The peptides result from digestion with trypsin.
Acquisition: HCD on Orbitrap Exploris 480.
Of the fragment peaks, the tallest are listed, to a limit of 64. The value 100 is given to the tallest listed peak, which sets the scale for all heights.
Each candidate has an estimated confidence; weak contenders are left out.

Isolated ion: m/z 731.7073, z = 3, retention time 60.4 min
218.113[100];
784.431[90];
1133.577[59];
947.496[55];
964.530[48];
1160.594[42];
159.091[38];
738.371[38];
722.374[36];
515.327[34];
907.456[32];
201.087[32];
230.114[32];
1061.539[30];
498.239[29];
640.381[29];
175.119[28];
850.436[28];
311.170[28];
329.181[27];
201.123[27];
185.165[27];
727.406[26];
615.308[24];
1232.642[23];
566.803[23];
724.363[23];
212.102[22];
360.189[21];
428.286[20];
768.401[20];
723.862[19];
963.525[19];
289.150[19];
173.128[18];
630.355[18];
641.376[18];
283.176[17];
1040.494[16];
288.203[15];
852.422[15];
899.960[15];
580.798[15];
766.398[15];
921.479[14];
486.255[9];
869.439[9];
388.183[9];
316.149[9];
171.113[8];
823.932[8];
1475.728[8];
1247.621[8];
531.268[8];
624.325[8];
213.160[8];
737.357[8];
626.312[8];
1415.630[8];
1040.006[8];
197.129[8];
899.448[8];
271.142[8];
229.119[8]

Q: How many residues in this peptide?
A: 23 residues long.

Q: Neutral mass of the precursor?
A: The calculation (m/z − 1.00728) × 3 returns 2192.100 Da.

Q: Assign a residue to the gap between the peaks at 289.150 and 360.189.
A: Spacing 71.039 -> alanine (A), residue mass 71.037.

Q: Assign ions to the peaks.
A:
ion	m/z
y2 +AQ	218.113
y3 +A	289.150
y4 +A	360.189
b4	428.286
b5 +S	515.327
b8 +STM[Oxidation]	850.436
b9 +G	907.456
b11 +PG	1061.539
b11++	531.268
b12 +V	1160.594
b12++	580.798
b13 +S	1247.621
b13++	624.325
b15 +LD	1475.728
b15++	738.371
y2-NH3	201.087
y3-H2O	271.142
b13-H2O++	615.308
int(GPG)	212.102
int(GPGV)	311.170
int(SLD)	316.149

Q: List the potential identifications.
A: {"KVSISSTM[Oxidation]GPGVSLDLGSTAAAQ": 0.99}

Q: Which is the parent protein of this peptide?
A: Large ribosomal subunit protein uL1 (rplA, A1B012), residues 211 to 233.

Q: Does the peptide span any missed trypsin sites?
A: n = 1; after K1.

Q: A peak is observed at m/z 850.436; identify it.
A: The identity of the m/z 850.436 peak is b8: the first 8 residues (KVSISSTM), charge 1+.